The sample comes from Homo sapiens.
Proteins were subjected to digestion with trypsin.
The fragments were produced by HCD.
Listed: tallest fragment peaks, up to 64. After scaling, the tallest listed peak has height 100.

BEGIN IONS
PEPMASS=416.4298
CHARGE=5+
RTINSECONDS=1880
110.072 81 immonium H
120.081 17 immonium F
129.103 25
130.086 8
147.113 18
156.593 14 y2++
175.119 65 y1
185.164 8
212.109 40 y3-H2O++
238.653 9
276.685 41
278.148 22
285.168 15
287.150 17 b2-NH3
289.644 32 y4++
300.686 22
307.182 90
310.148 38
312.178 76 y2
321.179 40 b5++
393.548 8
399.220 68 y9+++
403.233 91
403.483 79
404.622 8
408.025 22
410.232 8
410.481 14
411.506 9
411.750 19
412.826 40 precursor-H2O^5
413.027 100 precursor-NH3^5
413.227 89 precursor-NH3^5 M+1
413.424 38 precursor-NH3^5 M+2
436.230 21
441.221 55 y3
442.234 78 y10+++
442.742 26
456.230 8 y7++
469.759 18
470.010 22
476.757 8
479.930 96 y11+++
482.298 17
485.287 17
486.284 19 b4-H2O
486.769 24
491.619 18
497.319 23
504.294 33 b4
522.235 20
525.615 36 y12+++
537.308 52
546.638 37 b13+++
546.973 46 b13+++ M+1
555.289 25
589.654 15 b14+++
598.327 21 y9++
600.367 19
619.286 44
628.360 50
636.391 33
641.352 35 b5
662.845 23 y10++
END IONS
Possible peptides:
1. FRVTHIEKRYGLHEHR, probability 99%
Mods: none; Molecular formula: C93H144N32O23; Theoretical neutral mass: 2077.1082 Da; Share of listed intensity explained: 55%; Backbone bonds with an ion: 9 of 15; Organism: Homo sapiens